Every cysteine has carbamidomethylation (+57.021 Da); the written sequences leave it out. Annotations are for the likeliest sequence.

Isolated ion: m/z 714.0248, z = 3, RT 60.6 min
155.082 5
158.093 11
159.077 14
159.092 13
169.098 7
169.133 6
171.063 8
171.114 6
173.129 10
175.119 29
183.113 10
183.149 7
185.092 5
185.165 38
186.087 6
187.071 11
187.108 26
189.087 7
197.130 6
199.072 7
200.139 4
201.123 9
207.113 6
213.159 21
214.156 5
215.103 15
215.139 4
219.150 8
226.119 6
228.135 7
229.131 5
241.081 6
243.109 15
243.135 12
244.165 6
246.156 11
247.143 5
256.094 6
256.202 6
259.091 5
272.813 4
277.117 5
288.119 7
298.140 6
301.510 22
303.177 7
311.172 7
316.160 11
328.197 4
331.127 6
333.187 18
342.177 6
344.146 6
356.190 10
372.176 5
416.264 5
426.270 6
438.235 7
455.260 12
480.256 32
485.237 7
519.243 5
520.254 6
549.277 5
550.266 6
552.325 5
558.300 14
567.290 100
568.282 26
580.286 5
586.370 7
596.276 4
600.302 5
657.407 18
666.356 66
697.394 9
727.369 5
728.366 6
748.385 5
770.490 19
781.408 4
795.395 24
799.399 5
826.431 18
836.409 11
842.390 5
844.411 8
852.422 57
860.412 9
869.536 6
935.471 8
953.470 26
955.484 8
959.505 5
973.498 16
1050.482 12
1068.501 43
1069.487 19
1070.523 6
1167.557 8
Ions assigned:
175.119,y1 +R
246.156,y2 +A
333.187,y3 +S
480.256,y4 +F
567.290,y5 +S
666.356,y6 +V
795.395,y7 +E
852.422,y8 +G
953.470,y9 +T
1068.501,y10 +D
1167.557,y11 +V
213.159,b2 +IV
455.260,b5 +GGQ
697.394,b7 +LE
826.431,b8 +E
973.498,b9 +F
158.093,y1-NH3
229.131,y2-NH3
316.160,y3-NH3
549.277,y5-H2O
550.266,y5-NH3
935.471,y9-H2O
1050.482,y10-H2O
438.235,b5-NH3
955.484,b9-H2O
185.165,a2
159.077,int(TG)
169.098,int(VS-H2O)
186.087,int(GQ)
187.071,int(GE)
187.108,int(VS)
215.103,int(VD)
215.139,int(LE-CO)
219.150,int(FV-CO)
241.081,int(EE-H2O)
243.109,int(GGQ)
243.135,int(LE)
247.143,int(FV)
259.091,int(EE)
277.117,int(EF)
288.119,int(TGE)
342.177,int(VGGQ)
356.190,int(GGQL)
372.176,int(LEE)
519.243,int(LEEF)
Peptide call: IVGGQLEEFVDTGEVSFSAR (confident, 99%)
Modified residues: none; Precursor mass error: +1.9 ppm; Protein's organism: Streptomyces peucetius; Neutral mass: 2139.053 Da; Residues whose order the peaks leave open: I1-V2, G3-Q5, L6-E7

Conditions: Origin (species): Streptomyces peucetius subsp. caesius. Digestion enzyme: trypsin. Spectra from Q Exactive HF, fragmentation method HCD.